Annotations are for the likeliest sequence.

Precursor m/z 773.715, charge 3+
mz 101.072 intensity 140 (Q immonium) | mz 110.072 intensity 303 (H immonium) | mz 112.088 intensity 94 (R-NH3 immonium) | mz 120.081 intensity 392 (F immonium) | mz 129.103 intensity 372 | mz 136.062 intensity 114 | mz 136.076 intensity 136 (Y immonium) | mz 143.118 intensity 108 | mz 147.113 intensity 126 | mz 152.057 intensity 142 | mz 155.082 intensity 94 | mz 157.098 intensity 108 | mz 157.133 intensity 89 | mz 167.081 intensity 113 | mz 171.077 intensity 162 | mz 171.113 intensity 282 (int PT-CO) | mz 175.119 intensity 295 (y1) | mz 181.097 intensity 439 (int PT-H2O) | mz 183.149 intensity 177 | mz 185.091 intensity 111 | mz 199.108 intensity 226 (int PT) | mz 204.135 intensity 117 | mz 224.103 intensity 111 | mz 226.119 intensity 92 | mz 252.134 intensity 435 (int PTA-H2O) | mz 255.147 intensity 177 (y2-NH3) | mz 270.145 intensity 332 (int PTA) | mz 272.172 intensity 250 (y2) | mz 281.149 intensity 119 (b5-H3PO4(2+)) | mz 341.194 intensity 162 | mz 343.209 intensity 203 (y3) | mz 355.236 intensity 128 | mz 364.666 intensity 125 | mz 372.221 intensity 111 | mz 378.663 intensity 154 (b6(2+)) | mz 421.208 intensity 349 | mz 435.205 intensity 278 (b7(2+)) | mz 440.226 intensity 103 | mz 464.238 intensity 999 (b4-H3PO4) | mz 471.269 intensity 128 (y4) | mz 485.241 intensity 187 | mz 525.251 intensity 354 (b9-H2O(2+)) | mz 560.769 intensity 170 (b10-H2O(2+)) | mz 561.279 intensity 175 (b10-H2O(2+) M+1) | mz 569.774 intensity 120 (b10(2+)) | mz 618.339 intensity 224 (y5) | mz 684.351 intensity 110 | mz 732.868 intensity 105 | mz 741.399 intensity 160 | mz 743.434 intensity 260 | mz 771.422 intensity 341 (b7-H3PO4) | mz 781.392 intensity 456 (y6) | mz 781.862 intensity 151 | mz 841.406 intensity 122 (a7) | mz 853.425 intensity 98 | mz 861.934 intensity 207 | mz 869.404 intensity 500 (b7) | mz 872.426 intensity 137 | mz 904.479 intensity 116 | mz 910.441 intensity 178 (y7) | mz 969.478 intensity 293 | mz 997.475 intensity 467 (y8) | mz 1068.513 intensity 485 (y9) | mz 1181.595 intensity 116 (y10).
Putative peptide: RTHS[Phospho]PPIPTAIASEYFQAPR - high; or RT[Phospho]HSPPIPTAIASEYFQAPR - very low
These differ only in where the modification sits.
Modifications: phosphorylation on S4
Elemental formula: C101H156N29O32P
Cleavages seen: 12 of 19

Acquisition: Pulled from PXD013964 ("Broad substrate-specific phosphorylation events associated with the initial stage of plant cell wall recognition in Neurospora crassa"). The sample comes from Neurospora crassa. Spectra were acquired on Q Exactive.